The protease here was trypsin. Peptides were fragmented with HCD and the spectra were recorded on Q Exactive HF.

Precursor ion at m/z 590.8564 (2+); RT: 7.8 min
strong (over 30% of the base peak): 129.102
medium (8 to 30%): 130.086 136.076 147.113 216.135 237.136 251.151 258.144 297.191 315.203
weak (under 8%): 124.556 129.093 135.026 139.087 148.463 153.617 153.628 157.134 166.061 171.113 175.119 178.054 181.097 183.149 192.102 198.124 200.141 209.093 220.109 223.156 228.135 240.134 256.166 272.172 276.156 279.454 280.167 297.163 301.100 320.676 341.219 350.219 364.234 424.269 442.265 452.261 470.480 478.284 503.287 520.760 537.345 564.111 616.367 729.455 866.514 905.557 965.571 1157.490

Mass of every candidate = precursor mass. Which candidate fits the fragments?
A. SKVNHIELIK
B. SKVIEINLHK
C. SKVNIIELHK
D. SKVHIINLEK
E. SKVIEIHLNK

Final answer: D, SKVHIINLEK. Ion types: b and y; matched: 5 for A, 5 for B, 5 for C, 11 for D and 5 for E.

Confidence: 99%
Labelled peaks:
y1-H2O	129.102
y1-NH3	130.086
y1	147.113
b2-H2O	198.124
b2	216.135
y2-H2O	258.144
y2	276.156
b3-H2O	297.191
b3	315.203
int IIN	341.219
int VHI	350.219
int HII	364.234
a4	424.269
b4	452.261
y4	503.287
y5	616.367
y6	729.455
y7	866.514
b8	905.557
y8	965.571